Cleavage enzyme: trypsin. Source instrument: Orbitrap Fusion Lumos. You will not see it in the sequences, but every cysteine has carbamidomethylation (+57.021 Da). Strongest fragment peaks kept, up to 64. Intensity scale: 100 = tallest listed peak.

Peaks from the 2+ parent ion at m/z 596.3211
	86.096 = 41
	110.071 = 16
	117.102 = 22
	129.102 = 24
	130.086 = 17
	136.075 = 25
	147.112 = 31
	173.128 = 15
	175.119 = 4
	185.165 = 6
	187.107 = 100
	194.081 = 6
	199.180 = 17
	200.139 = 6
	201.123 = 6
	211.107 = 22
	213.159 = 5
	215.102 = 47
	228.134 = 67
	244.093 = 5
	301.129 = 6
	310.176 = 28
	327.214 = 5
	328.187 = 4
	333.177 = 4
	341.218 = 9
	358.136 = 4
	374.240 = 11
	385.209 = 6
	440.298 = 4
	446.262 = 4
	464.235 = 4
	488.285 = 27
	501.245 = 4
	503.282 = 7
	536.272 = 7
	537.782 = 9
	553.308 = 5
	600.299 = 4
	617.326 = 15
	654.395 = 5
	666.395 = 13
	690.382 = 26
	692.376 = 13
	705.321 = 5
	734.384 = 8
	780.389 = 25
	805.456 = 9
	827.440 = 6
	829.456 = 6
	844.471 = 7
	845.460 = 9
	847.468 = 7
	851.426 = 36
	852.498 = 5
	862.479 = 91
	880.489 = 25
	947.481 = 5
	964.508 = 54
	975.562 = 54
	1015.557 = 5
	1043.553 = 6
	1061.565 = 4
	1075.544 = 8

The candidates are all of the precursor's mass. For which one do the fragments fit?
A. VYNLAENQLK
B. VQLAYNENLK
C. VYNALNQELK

The answer is VQLAYNENLK, option B.

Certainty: 0.99
Peak labels: 228.134 b_2, 964.508 y_8, 86.096 imm(L/I), 851.426 y_7, 147.112 y_1, 136.075 imm(Y), 780.389 y_6, 129.102 y_1-H2O, 211.107 b_2-NH3, 130.086 y_1-NH3, 617.326 y_5, 374.240 y_3, 537.782 y_9-H2O^2+, 341.218 b_3, 1075.544 y_9-NH3, 503.282 y_4, 200.139 a_2, 947.481 y_8-NH3, 358.136 int NEN, 600.299 y_5-NH3
Probably mixed in: DVIGIRPEYK, charge 2, m/z 595.33; its peaks: 215.102 b_2, 310.176 y_2, 328.187 b_3, 385.209 b_4, 536.272 y_4, 654.395 b_6, 692.376 y_5, 805.456 y_6, 862.479 y_7, 880.489 b_8, 975.562 y_8, 1043.553 b_9